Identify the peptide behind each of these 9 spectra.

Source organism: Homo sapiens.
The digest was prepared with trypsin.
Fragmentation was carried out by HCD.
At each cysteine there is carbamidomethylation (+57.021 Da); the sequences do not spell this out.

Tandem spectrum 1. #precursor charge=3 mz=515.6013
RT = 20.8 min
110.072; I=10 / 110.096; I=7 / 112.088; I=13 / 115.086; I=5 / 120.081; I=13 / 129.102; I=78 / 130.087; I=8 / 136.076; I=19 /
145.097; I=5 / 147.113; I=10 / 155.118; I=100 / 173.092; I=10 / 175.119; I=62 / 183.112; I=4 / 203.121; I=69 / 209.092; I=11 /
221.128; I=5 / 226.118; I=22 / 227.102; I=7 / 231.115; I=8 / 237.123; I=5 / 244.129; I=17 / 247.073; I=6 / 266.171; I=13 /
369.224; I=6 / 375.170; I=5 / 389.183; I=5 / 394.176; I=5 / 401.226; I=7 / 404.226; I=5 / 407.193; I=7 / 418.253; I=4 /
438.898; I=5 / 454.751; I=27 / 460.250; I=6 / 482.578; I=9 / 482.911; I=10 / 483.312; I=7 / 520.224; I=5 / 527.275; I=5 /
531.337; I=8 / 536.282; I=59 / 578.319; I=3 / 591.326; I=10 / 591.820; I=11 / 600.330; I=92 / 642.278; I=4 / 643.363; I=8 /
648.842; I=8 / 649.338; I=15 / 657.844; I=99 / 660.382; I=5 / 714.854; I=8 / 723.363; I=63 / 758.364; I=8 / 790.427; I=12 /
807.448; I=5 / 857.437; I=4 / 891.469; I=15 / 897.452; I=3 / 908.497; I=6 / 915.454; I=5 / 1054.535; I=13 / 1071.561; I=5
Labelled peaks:
y1 +R 175.119
y3 +SR 418.253
y4 +L 531.337
y4++ 266.171
y5 +E 660.382
y6 +F 807.448
y6++ 404.226
y7 +T 908.497
y7++ 454.751
y8 +Y 1071.561
y8++ 536.282
y9++ +K 600.330
y10++ +D 657.844
y10+++ 438.898
y11++ +M 723.363
y11+++ 482.578
b2 +VM 231.115
y3-NH3 401.226
y6-NH3 790.427
y7-NH3 891.469
y8-NH3 1054.535
y8-H2O++ 527.275
y9-H2O++ 591.326
y9-NH3++ 591.820
y10-H2O++ 648.842
y11-NH3++ 714.854
a2 203.121
int(DK) 244.129
int(MD) 247.073
int(MDK) 375.170
int(DKY) 407.193
Imm-R-NH3 112.088
Imm-F 120.081
Imm-Y 136.076
y11+++ isotope 482.911
Top candidate: VMDKYTFELSRR
Conf.: confident

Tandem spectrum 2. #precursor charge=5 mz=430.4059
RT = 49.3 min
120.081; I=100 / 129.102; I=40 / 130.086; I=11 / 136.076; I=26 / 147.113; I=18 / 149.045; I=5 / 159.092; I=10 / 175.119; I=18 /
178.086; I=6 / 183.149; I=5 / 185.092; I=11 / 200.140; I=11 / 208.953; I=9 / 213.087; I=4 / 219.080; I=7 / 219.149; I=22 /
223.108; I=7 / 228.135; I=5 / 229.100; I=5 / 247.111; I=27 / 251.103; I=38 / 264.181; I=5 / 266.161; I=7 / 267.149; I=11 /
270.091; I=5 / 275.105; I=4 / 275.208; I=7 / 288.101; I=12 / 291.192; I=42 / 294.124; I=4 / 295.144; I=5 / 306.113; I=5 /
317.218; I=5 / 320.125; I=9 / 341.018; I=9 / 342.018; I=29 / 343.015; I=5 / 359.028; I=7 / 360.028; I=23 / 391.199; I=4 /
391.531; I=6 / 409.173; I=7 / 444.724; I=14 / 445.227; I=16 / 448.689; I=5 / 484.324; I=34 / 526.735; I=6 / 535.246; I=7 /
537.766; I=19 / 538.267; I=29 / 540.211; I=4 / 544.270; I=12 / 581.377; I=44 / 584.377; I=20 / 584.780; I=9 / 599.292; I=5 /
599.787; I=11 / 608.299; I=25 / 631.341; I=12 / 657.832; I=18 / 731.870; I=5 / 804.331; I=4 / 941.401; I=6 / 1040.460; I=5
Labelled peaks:
y1 +K 147.113
y2 +K 275.208
y8++ 544.270
y9++ +Q 608.299
y10++ +V 657.832
b2 +MS 219.080
b3 +S 306.113
b5 +YA 540.211
y1-H2O 129.102
y1-NH3 130.086
y9-H2O++ 599.292
y9-NH3++ 599.787
b3-H2O 288.101
int(SSYA) 409.173
Imm-F 120.081
Imm-Y 136.076
Top candidate: MSSYAFFVQTCREEHKK
Conf.: fairly confident

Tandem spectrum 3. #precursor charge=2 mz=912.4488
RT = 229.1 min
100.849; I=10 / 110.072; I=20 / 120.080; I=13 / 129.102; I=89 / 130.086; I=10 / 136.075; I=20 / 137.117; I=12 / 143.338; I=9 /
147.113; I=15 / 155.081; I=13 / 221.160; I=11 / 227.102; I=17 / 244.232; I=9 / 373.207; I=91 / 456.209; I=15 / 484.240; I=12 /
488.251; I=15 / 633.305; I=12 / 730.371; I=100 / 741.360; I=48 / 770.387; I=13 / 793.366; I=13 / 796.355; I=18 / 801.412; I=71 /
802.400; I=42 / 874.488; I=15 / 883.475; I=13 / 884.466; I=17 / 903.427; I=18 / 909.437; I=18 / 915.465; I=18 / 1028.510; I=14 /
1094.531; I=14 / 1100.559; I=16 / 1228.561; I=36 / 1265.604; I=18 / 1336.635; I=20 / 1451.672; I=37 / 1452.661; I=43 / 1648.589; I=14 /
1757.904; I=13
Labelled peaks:
y1 +K 147.113
y3 +PE 373.207
y6 +YME 796.355
y7 +I 909.437
y11 1265.604
y11++ 633.305
y12 +A 1336.635
b4 488.251
b9 915.465
b13 1451.672
y1-H2O 129.102
y1-NH3 130.086
y4-H2O 484.240
Imm-Y 136.075
Top candidate: KMIDAGDALIYMEPEK
Conf.: fairly confident

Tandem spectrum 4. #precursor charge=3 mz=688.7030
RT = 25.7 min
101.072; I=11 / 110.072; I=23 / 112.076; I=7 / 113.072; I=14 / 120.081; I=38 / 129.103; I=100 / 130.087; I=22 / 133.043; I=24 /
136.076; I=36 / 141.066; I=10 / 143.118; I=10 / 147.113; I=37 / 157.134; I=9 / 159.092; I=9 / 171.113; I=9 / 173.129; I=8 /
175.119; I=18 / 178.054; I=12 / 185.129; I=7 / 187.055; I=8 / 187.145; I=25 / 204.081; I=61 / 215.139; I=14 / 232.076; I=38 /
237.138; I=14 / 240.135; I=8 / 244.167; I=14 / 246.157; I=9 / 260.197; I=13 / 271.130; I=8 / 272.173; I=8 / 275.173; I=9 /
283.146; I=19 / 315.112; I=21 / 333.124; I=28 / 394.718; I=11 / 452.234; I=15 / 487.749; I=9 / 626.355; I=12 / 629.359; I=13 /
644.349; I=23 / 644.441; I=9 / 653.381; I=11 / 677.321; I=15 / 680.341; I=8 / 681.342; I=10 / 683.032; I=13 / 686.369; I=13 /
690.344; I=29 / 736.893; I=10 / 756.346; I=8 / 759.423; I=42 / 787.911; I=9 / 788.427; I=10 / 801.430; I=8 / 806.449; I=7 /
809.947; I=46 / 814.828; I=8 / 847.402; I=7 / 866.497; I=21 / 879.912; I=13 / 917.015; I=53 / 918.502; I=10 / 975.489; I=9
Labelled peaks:
y1 +K 147.113
y2 +L 260.197
y10++ 653.381
y12++ +PD 759.423
y13++ +T 809.947
y14++ +I 866.497
y15++ +T 917.015
b2 +CA 232.076
b3 +T 333.124
y1-H2O 129.103
y1-NH3 130.087
y13-NH3++ 801.430
b3-H2O 315.112
a1 133.043
a2 204.081
prec-NH3+++ 683.032
int(TI-CO) 187.145
int(TI) 215.139
Imm-F 120.081
Top candidate: CATITPDEKRVEEFKLK
Conf.: fairly confident

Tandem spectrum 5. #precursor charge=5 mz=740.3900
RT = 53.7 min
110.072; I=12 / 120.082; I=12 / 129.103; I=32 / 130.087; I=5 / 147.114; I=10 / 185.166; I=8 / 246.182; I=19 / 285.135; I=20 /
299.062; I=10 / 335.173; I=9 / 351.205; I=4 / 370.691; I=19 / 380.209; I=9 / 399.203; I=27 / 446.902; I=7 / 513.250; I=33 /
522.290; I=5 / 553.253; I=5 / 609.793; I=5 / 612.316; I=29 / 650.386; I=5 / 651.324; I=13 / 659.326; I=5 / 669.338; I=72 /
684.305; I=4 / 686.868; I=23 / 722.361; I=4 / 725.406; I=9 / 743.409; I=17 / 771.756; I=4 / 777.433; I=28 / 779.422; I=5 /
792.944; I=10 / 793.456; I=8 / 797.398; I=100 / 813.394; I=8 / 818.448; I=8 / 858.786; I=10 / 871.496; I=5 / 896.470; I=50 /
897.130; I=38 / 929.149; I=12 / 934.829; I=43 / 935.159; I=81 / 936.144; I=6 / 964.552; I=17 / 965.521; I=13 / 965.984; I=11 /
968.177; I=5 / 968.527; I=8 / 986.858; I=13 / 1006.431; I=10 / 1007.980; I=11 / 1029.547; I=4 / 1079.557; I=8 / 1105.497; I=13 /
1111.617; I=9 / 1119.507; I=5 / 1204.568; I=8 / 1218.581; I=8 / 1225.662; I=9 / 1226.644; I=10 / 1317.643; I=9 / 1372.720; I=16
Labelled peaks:
y1 +K 147.114
y2 +V 246.182
y4 +FE 522.290
y5 +K 650.386
y6 +E 779.422
y8 +GK 964.552
y9 +F 1111.617
y10 +N 1225.662
y11 +F 1372.720
y11++ 686.868
y12++ +L 743.409
y13++ +V 792.944
y20+++ 777.433
y22+++ +ED 858.786
y23+++ +D 897.130
y24+++ +I 934.829
y26+++ +GV 986.858
y28+++ +GA 1029.547
b2 +HF 285.135
b4 +ID 513.250
b5 +V 612.316
b6 +G 669.338
b6++ 335.173
b7++ +A 370.691
b8 +G 797.398
b8++ 399.203
b9 +V 896.470
b19++ 1007.980
y1-H2O 129.103
y1-NH3 130.087
y17-H2O++ 968.527
b3-H2O 380.209
b6-H2O 651.324
b7-H2O 722.361
Imm-H 110.072
Imm-F 120.082
y24+++ isotope 935.159
Top candidate: HFIDVGAGVIDEDYRGNVGVVLFNFGKEKFEVK
Conf.: confident

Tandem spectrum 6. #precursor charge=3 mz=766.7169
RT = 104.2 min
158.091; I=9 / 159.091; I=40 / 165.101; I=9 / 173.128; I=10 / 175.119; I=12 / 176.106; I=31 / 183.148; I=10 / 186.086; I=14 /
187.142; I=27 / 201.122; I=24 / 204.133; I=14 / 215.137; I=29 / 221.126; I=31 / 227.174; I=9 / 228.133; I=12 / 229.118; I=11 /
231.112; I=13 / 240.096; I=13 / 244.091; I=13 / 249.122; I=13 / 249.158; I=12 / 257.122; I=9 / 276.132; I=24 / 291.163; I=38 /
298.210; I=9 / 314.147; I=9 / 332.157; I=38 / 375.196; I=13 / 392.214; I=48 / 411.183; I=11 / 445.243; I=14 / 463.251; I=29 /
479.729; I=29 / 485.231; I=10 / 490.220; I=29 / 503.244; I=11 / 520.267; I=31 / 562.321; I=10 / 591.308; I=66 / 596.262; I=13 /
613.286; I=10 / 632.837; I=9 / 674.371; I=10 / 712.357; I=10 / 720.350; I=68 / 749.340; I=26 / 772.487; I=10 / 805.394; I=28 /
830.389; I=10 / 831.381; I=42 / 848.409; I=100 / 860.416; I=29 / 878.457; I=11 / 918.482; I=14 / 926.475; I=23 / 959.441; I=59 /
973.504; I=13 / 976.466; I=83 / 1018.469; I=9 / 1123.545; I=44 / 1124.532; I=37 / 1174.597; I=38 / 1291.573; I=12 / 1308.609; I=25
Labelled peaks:
y2 +GK 204.133
y3 +S 291.163
y4 +T 392.214
y5 +Q 520.267
y6 +A 591.308
y7 +E 720.350
y8 +Q 848.409
y9 +Q 976.466
y10 +F 1123.545
y12 +NA 1308.609
b2 +FT 249.122
b4 +TL 463.251
b5 +V 562.321
b7 +QD 805.394
b8 +L 918.482
b11 +ANA 1174.597
y5-NH3 503.244
y8-H2O 830.389
y8-NH3 831.381
y9-NH3 959.441
y9-H2O++ 479.729
y12-NH3 1291.573
b2-H2O 231.112
b3-H2O 332.157
b4-H2O 445.243
a2 221.126
int(AN-CO) 158.091
int(AN) 186.086
int(TL-CO) 187.142
int(DL-CO) 201.122
int(TL) 215.137
int(VQ) 228.133
int(DL) 229.118
int(QD) 244.091
int(QQ) 257.122
int(FQ) 276.132
Top candidate: FTTLVQDLANAFQQEAQTSGK as its M+1 isotope
Conf.: fairly confident

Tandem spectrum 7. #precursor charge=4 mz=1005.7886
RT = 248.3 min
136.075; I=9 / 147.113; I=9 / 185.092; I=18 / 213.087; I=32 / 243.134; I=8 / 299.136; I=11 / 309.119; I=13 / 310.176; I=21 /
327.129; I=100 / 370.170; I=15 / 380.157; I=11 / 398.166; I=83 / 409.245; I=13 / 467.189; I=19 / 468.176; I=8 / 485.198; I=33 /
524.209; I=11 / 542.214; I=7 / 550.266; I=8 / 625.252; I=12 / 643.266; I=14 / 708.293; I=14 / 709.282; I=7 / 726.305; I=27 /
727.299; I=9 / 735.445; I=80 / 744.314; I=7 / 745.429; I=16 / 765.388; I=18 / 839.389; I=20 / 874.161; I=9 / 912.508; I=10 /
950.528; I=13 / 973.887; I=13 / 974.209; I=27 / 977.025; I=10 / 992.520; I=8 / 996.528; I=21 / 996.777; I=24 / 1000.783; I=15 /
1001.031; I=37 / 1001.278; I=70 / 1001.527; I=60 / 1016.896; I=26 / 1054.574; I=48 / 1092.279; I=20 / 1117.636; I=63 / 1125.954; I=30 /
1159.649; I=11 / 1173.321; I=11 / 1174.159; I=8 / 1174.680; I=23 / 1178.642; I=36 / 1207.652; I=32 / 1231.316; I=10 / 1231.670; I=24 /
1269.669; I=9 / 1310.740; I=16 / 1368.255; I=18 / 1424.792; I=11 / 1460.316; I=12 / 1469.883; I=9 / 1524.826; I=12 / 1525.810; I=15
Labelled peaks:
y1 +K 147.113
y2 +Y 310.176
y3 +V 409.245
y12 1469.883
y12++ 735.445
y19++ 1117.636
y19+++ 745.429
y20++ +L 1174.159
y22++ +CI 1310.740
y22+++ 874.161
y23++ +D 1368.255
y23+++ 912.508
y24++ +L 1424.792
y25++ +A 1460.316
y25+++ 973.887
y26++ +E 1524.826
y26+++ 1016.896
y27+++ +L 1054.574
y28+++ +L 1092.279
y29+++ +T 1125.954
y30+++ +T 1159.649
y31+++ +G 1178.642
y32+++ +S 1207.652
prec-H2O++++ 1001.278
prec-NH3++++ 1001.527
int(LE) 243.134
Imm-Y 136.075
Top candidate: [Acetyl]-DGNASGTTLLEALDCILPPTRPTDKPLRLPLQDVYK
Conf.: fairly confident

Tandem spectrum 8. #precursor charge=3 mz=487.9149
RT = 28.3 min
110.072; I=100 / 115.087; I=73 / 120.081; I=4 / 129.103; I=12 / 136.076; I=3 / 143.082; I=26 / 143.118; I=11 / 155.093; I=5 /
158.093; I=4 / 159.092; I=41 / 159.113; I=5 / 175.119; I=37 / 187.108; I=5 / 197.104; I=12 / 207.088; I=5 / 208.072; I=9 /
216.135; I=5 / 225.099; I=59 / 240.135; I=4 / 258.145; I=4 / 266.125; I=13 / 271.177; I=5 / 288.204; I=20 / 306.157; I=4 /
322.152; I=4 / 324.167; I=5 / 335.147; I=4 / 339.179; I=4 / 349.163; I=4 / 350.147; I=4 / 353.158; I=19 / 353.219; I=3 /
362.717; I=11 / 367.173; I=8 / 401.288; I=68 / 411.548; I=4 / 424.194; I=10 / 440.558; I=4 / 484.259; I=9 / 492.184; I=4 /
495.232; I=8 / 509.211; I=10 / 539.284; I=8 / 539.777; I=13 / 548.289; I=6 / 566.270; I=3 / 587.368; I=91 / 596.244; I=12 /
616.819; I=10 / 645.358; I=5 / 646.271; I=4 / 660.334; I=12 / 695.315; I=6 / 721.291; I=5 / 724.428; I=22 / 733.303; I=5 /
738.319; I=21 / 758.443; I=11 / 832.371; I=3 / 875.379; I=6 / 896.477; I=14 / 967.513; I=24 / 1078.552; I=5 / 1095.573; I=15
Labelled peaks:
y1 +R 175.119
y2 +I 288.204
y3 +L 401.288
y4 +W 587.368
y5 +H 724.428
y5++ 362.717
y7 +GD 896.477
y8 +A 967.513
y8++ 484.259
y9 +Q 1095.573
y9++ 548.289
y10++ +H 616.819
y10+++ 411.548
y11++ +S 660.334
y11+++ 440.558
b1 +[Carbamyl]-V 143.082
b3 +SH 367.173
b4 +Q 495.232
b5 +A 566.270
b7 +GD 738.319
b8 +H 875.379
y1-NH3 158.093
y2-NH3 271.177
y9-NH3 1078.552
y9-H2O++ 539.284
y9-NH3++ 539.777
b3-H2O 349.163
b7-NH3 721.291
a1 115.087
a3 339.179
int(SH-CO) 197.104
int(SH-H2O) 207.088
int(SH) 225.099
int(HQ) 266.125
int(SHQ-H2O) 335.147
int(SHQ) 353.158
int(SHQA) 424.194
Imm-H 110.072
Imm-W 159.092
Top candidate: [Carbamyl]-VSHQAGDHWLIR
Conf.: confident

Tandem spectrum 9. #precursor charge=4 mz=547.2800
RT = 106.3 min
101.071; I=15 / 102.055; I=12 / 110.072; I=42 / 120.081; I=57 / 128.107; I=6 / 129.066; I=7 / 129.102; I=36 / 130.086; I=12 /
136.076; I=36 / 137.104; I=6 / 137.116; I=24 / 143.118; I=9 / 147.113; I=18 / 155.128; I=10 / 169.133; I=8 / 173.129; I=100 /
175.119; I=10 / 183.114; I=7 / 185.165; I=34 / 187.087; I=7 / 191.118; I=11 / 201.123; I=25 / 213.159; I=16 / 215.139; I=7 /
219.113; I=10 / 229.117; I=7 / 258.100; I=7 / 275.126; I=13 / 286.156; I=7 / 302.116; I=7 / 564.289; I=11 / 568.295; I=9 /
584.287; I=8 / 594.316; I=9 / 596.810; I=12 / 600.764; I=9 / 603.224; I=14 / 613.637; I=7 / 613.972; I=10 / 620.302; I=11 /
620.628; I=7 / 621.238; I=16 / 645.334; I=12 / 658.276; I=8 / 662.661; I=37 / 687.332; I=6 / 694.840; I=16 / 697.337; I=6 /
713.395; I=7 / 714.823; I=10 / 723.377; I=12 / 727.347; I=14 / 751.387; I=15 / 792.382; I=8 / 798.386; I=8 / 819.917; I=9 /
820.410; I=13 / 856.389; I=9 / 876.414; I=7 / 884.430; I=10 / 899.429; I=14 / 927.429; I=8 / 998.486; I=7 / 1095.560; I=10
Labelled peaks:
y1 +K 147.113
y10++ 694.840
y11++ +I 751.387
y12++ +H 819.917
y13++ +E 884.430
y14+++ +A 613.637
y15+++ +F 662.661
b2 +TV 201.123
y1-H2O 129.102
y1-NH3 130.086
b2-H2O 183.114
a2 173.129
int(FA-CO) 191.118
int(FA) 219.113
Imm-E 102.055
Imm-H 110.072
Imm-F 120.081
Imm-Y 136.076
y14+++ isotope 613.972
Top candidate: TVFAEHISDECKRRFYK
Conf.: fairly confident